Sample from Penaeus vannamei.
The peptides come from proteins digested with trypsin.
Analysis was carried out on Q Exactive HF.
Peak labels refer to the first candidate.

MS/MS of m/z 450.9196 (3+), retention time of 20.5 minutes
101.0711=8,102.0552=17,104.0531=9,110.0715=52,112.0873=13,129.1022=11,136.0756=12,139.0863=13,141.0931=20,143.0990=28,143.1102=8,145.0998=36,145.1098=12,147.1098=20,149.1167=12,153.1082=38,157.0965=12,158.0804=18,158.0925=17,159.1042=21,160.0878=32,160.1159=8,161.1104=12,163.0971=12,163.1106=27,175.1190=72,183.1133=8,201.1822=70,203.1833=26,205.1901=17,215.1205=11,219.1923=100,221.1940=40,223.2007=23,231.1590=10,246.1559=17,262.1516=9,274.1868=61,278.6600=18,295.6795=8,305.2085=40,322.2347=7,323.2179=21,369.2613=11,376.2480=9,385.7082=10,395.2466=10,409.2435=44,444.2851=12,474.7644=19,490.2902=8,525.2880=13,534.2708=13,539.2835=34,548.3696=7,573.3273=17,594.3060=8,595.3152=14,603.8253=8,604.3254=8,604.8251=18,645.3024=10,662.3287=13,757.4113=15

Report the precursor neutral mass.
(m/z − 1.00728) × 3 = 1349.737 Da.

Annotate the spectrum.
y1 +R 175.1190, y2 +V 274.1868, y4 +ME 534.2708, y5 +Q 662.3287, b1++ +[iTRAQ8plex]-R 231.1590, b2++ +E 295.6795, b4++ +VQ 409.2435, b5++ +M 474.7644, b6++ +E 539.2835, y1-NH3 158.0925, y5-NH3 645.3024, b2-NH3 573.3273, imm. Q 101.0711, imm. E 102.0552, imm. M 104.0531, imm. R-NH3 112.0873

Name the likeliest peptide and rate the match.
#1 [iTRAQ8plex]-REVQMEVR (near certain, 99%)

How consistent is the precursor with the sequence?
The deviation from the calculated m/z of 450.9204 is -1.7 ppm.

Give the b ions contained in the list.
b1, b2, b4, b5 and b6.

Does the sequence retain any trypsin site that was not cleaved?
Missed cleavages: 1; C-terminal to R1.

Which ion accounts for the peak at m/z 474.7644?
m/z 474.7644 is due to b5++, that is, the first 5 residues (REVQM), charge 2+.